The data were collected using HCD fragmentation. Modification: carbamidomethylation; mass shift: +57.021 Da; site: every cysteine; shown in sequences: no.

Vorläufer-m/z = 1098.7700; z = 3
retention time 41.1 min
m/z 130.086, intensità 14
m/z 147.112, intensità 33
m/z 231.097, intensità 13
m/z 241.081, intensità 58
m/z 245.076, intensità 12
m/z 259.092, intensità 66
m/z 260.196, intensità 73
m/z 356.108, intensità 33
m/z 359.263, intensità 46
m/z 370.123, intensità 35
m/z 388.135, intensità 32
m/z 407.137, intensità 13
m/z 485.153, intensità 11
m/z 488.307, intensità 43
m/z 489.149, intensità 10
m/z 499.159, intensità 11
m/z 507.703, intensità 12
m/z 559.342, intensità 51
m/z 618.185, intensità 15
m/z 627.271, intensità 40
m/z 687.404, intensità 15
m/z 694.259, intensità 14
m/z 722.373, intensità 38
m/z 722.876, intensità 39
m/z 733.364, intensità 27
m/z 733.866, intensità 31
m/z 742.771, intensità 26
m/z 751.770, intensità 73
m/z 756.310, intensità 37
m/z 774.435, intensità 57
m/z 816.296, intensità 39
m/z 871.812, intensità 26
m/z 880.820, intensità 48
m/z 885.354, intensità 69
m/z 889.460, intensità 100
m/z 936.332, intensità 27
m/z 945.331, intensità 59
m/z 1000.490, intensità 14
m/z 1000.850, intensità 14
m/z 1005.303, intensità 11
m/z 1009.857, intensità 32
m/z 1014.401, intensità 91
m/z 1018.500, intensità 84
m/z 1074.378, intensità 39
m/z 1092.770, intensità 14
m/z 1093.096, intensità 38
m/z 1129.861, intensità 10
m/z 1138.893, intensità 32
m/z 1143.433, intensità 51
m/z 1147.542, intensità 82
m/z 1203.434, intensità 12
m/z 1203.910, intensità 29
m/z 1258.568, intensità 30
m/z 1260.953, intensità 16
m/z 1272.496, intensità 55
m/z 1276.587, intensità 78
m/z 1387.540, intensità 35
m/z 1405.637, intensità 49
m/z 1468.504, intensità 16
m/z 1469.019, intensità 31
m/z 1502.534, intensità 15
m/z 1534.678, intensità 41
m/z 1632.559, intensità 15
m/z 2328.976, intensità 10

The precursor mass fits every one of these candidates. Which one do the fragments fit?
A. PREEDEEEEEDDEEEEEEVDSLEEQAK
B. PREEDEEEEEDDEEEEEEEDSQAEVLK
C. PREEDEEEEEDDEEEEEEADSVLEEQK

B fits best. Tally of matched b and y ions: 23 for A, 32 for B and 23 for C.

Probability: 99%
Peak labels: 147.112 = y1+; 260.196 = y2+; 359.263 = y3+; 488.307 = y4+; 559.342 = y5+; 687.404 = y6+; 774.435 = y7+; 889.460 = y8+; 1018.500 = y9+; 1147.542 = y10+; 1276.587 = y11+; 1405.637 = y12+; 1534.678 = y13+; 627.271 = b5+; 756.310 = b6+; 885.354 = b7+; 1014.401 = b8+; 507.703 = b8++; 1143.433 = b9+; 1272.496 = b10+; 694.259 = b11++; 1502.534 = b12+; 751.770 = b12++; 816.296 = b13++; 880.820 = b14++; 945.331 = b15++; 1009.857 = b16++; 1074.378 = b17++; 1138.893 = b18++; 1203.434 = b19++; 1260.953 = b20++; 1468.504 = b24++; 130.086 = y1-NH3+; 1000.490 = y9-H2O+; 1258.568 = y11-H2O+; 742.771 = b12-H2O++; 871.812 = b14-H2O++; 936.332 = b15-H2O++; 1000.850 = b16-H2O++; 1092.770 = parent-H2O+++; 1093.096 = parent-NH3+++; 231.097 = internal EE-CO; 241.081 = internal EE-H2O; 245.076 = internal ED; 259.092 = internal EE; 370.123 = internal EEE-H2O; 388.135 = internal EEE